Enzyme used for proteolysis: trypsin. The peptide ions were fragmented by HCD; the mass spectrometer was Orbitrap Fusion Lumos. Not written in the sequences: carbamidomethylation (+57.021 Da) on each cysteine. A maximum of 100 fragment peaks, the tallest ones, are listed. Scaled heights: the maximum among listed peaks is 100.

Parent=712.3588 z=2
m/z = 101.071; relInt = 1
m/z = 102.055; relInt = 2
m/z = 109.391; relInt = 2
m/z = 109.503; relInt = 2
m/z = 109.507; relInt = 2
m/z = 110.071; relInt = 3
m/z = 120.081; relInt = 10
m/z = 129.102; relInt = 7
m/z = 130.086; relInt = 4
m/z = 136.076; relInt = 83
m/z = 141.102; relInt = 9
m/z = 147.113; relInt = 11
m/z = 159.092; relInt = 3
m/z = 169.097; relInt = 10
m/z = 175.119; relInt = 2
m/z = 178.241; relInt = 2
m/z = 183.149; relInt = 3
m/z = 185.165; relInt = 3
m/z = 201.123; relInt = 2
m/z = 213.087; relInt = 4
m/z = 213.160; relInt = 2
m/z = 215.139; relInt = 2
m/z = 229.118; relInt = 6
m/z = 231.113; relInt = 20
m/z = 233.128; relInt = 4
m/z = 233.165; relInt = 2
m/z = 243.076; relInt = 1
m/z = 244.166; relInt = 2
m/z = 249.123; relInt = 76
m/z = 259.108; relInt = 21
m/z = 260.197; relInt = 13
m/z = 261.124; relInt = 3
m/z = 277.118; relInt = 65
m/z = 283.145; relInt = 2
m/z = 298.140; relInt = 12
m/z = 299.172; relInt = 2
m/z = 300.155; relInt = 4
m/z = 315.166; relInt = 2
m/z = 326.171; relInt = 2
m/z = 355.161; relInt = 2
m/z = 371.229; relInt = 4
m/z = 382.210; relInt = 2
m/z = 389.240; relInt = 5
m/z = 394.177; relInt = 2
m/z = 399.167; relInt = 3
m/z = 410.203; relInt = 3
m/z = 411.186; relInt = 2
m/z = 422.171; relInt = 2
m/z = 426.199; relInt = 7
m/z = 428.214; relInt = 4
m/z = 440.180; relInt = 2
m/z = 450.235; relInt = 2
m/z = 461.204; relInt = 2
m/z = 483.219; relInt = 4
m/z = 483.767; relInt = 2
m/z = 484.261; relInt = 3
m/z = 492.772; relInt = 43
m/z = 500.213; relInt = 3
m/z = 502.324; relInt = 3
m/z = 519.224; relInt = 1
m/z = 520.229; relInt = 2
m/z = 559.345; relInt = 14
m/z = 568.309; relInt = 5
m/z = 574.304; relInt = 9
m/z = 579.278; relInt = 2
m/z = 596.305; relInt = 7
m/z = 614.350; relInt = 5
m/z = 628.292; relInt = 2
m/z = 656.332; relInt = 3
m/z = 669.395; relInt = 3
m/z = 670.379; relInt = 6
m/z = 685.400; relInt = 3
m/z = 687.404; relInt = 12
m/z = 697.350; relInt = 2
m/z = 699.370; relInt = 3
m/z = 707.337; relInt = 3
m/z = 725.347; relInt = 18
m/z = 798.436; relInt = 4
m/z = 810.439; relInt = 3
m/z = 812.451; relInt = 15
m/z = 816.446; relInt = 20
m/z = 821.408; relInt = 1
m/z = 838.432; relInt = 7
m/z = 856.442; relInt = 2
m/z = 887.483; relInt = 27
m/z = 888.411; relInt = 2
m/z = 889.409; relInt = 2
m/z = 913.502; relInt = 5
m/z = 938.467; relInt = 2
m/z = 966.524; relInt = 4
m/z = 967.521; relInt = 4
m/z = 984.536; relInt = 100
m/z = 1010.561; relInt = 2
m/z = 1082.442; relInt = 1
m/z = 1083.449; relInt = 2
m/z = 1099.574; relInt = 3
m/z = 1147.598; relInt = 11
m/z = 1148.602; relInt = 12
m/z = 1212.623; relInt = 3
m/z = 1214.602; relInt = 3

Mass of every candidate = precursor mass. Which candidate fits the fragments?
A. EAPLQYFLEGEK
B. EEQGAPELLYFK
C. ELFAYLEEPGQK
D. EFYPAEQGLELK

D fits best.

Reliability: almost certain
Ions assigned: [(147.113, "y1"), (260.197, "y2"), (389.240, "y3"), (502.324, "y4"), (559.345, "y5"), (687.404, "y6"), (816.446, "y7"), (887.483, "y8"), (984.536, "y9"), (492.772, "y9(2+)"), (1147.598, "y10"), (574.304, "y10(2+)"), (277.118, "b2"), (440.180, "b3"), (129.102, "y1-H2O"), (130.086, "y1-NH3"), (371.229, "y3-H2O"), (669.395, "y6-H2O"), (670.379, "y6-NH3"), (798.436, "y7-H2O"), (966.524, "y9-H2O"), (483.767, "y9-H2O(2+)"), (484.261, "y9-NH3(2+)"), (259.108, "b2-H2O"), (422.171, "b3-H2O"), (519.224, "b4-H2O"), (102.055, "a1"), (249.123, "a2"), (141.102, "internal PA-CO"), (169.097, "internal PA"), (233.128, "internal YP-CO"), (261.124, "internal YP"), (298.140, "internal PAE"), (299.172, "internal QGL"), (300.155, "internal GLE"), (426.199, "internal PAEQ"), (428.214, "internal EQGL"), (461.204, "internal YPAE"), (483.219, "internal PAEQG"), (596.305, "internal PAEQGL"), (101.071, "imm Q"), (120.081, "imm F"), (136.076, "imm Y"), (967.521, "y9-H2O+i"), (1148.602, "y10+i")]